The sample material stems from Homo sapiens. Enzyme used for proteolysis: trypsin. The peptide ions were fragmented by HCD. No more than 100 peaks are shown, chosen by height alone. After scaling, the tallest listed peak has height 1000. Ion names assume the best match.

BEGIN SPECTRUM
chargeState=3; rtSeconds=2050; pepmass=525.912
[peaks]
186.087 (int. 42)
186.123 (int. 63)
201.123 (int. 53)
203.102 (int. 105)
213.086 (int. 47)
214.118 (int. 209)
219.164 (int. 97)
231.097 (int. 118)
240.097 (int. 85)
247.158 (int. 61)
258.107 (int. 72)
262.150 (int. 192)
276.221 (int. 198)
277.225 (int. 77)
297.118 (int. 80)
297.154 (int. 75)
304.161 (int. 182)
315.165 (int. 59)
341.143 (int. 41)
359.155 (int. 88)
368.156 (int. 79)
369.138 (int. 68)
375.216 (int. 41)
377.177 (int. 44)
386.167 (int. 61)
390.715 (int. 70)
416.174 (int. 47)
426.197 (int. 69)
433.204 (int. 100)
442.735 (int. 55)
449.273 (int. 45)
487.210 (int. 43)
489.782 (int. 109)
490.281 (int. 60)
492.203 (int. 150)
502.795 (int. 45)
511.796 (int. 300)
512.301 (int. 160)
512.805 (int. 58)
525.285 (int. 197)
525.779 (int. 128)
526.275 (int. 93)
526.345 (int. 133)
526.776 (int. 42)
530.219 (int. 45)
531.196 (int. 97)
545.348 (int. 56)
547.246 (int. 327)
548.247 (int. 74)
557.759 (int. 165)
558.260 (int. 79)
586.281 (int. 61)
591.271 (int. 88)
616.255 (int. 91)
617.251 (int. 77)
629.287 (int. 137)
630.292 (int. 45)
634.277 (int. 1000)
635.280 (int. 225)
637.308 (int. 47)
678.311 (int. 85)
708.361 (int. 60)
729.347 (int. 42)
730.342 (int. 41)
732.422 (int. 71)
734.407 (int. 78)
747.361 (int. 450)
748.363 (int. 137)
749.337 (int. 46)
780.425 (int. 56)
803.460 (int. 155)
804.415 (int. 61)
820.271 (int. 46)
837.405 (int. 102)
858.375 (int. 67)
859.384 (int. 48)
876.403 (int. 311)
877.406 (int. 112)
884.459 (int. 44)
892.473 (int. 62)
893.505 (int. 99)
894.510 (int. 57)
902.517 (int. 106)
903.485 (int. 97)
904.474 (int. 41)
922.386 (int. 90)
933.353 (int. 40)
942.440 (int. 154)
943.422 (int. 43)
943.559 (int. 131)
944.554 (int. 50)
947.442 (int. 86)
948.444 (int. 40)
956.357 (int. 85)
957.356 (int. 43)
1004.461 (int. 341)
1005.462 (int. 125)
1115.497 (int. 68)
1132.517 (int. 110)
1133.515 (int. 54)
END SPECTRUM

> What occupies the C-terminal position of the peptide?
It is arginine (R).

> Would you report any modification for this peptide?
Yes. What should be reported: carbamylation on the N-terminus.

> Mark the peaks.
634.277,y(5)+
747.361,y(6)+
1004.461,y(9)+
547.246,y(4)+
876.403,y(7)+
635.280,y(5)+ isotope
214.118,b(2)+
304.161,y(2)+
557.759,y(10)-H2O++
629.287,b(6)+
748.363,y(6)+ isotope
1005.462,y(9)+ isotope
231.097,TE internal
877.406,y(7)+ isotope
1132.517,y(10)+
203.102,TE-CO internal
433.204,y(3)+
359.155,TEQ internal
947.442,y(8)+
240.097,EQ-H2O internal
558.260,y(10)-H2O++ isotope
297.154,b(3)-H2O+
548.247,y(4)+ isotope
258.107,EQ internal
426.197,b(4)-H2O+
1115.497,y(10)-NH3+
186.123,a(2)+
386.167,EQGA internal
315.165,b(3)+
1133.515,y(10)+ isotope
201.123,VT internal
213.086,TE-H2O internal
416.174,y(3)-NH3+
530.219,y(4)-NH3+
630.292,b(6)+ isotope
186.087,QG internal
729.347,y(6)-H2O+
341.143,TEQ-H2O internal
948.444,y(8)+ isotope

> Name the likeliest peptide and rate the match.
[Carbamyl]-AVTEQGAELSNEER, almost certain

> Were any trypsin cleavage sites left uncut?
The peptide contains none.

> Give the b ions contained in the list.
b2, b3 and b6.